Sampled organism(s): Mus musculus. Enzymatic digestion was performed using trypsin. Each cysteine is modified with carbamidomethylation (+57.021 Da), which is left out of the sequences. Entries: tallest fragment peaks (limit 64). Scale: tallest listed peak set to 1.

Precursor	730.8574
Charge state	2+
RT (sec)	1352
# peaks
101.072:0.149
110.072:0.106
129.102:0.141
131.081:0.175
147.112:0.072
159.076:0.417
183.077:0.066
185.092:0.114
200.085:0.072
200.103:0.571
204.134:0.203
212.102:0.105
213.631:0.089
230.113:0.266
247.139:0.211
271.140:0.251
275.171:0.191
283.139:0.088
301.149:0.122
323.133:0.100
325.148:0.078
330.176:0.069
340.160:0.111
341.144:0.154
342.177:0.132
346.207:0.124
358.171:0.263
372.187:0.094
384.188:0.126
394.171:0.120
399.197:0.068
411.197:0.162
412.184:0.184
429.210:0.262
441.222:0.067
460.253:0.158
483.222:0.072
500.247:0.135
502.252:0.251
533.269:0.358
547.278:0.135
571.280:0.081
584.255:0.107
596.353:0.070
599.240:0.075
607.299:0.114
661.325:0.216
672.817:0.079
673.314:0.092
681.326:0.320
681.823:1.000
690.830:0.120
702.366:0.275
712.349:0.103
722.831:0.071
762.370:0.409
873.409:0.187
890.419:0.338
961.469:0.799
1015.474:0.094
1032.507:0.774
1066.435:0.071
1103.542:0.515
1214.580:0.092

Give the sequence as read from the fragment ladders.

Precursor: m/z 730.8574; charge: 2+; neutral mass: 1459.700 Da.

From a start of water plus a proton (19.018), the y ions read from the C-terminal end:
y1 147.112: +128.094 = K
y2 204.134: +57.022 = G
y3 275.171: +71.037 = A
y4 346.207: +71.036 = A
y5 460.253: +114.046 = N
y6 547.278: +87.025 = S
y7 661.325: +114.047 = N
y8 762.370: +101.045 = T
y10 961.469: +199.099 = a gap consistent with A + Q
y11 1032.507: +71.038 = A
y12 1103.542: +71.035 = A
From the final y ion to the whole peptide (MH+): 357.17 = an unread stretch

b-ion ladder, read starting at the N-terminus, from a single proton (1.007):
b2 159.076: +158.069 = a gap consistent with A + S, or G + T
b3 230.113: +71.037 = A
b4 358.171: +128.058 = Q
b5 429.210: +71.039 = A
b6 500.247: +71.037 = A
b7 571.280: +71.033 = A

b 571.280 plus y 762.370 differs from the neutral mass plus two protons by 128.06 = Q

What the steps support is {158.069}AQAAAQTNSNAAGK; they leave the rest open.

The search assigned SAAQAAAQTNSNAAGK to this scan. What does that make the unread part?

The gap of 158.069 is SA, calculated 158.069.
The whole peptide comes to 1459.702 Da, against 1459.700 measured.

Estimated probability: 99%
Annotated peaks: 961.47 = y10; 1032.51 = y11; 200.10 = internal AQ; 1103.54 = y12; 159.08 = b2; 762.37 = y8; 681.33 = b8-H2O; 230.11 = b3; 358.17 = b4; 429.21 = b5; 271.14 = internal AAQ; 661.33 = y7; 204.13 = y2; 275.17 = y3; 873.41 = y9-NH3; 412.18 = b5-NH3; 131.08 = a2; 411.20 = b5-H2O; 460.25 = y5; 341.14 = b4-NH3; 101.07 = imm(Q); 129.10 = y1-H2O; 500.25 = b6; 547.28 = y6; 342.18 = internal AAQA; 346.21 = y4; 301.15 = internal AQT; 607.30 = y13-H2O^2; 340.16 = b4-H2O; 212.10 = b3-H2O; 372.19 = internal AAQT; 1015.47 = y11-NH3; 1214.58 = y13-NH3; 283.14 = internal AQT-H2O; 571.28 = b7; 147.11 = y1; 483.22 = b6-NH3; 330.18 = a4